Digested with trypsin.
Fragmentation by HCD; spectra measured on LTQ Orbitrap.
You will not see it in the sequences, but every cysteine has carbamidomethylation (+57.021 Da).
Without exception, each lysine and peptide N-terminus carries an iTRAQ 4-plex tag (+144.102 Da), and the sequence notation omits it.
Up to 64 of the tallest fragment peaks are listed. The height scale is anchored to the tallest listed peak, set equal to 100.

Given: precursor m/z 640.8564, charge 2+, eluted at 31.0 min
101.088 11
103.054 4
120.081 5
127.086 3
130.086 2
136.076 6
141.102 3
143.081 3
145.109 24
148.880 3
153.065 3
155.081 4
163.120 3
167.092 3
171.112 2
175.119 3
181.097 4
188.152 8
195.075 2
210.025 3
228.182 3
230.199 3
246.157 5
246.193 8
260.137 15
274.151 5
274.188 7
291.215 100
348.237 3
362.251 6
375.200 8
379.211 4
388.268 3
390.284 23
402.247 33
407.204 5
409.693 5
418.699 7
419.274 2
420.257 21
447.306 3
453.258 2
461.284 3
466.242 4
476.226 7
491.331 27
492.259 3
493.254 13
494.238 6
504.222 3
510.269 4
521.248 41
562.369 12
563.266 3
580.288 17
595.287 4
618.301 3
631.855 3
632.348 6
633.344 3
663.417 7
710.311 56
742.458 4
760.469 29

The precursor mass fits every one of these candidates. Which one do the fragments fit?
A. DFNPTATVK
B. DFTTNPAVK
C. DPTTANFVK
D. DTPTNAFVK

Selected: A, DFNPTATVK.

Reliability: firm
Fragment matches: 120.081 = immonium F, 145.109 = whole tag, 260.137 = b(1)+, 274.188 = y(1)-NH3+, 291.215 = y(1)+, 379.211 = a(2)+, 390.284 = y(2)+, 407.204 = b(2)+, 491.331 = y(3)+, 493.254 = a(3)+, 504.222 = b(3)-NH3+, 521.248 = b(3)+, 562.369 = y(4)+, 618.301 = b(4)+, 631.855 = p-H2O++, 632.348 = p-NH3++, 663.417 = y(5)+, 742.458 = y(6)-H2O+, 760.469 = y(6)+